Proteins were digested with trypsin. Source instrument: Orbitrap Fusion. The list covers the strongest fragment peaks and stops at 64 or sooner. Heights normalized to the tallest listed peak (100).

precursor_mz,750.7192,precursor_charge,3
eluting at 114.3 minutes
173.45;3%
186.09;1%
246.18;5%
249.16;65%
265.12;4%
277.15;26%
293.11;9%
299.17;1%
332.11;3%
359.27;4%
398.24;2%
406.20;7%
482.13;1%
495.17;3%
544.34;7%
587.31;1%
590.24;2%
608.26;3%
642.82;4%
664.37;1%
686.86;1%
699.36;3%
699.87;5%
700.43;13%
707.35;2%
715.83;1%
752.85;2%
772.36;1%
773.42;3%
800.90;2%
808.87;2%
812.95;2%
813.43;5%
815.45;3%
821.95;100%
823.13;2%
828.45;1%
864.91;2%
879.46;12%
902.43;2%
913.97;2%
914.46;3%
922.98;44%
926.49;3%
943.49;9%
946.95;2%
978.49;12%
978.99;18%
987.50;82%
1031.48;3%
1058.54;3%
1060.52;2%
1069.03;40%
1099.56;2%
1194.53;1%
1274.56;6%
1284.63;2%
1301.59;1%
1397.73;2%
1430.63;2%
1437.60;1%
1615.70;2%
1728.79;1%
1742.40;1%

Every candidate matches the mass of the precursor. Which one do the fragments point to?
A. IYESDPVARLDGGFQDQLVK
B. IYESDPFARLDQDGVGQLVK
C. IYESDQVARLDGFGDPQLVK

Choice B, IYESDPFARLDQDGVGQLVK. Count the b and y ions that match: 11 for A, 15 for B and 10 for C.

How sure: almost certain, 99%
Fragment annotation: 246.18 [y2 +VK], 359.27 [y3 +L], 544.34 [y5 +GQ], 815.45 [y8 +DGV], 1058.54 [y10 +DQ], 664.37 [y12 2+ +RL], 773.42 [y14 2+ +FA], 821.95 [y15 2+ +P], 879.46 [y16 2+ +D], 922.98 [y17 2+ +S], 987.50 [y18 2+ +E], 1069.03 [y19 2+ +Y], 277.15 [b2 +IY], 406.20 [b3 +E], 608.26 [b5 +SD], 926.49 [y9-NH3], 813.43 [y15-NH3 2+], 913.97 [y17-H2O 2+], 914.46 [y17-NH3 2+], 978.49 [y18-H2O 2+], 978.99 [y18-NH3 2+], 1060.52 [y19-NH3 2+], 590.24 [b5-H2O], 249.16 [a2], 186.09 [GQ internal], 265.12 [YE-CO internal], 293.11 [YE internal], 299.17 [GQL internal], 332.11 [ESD internal], 398.24 [VGQL internal], 495.17 [YESD internal]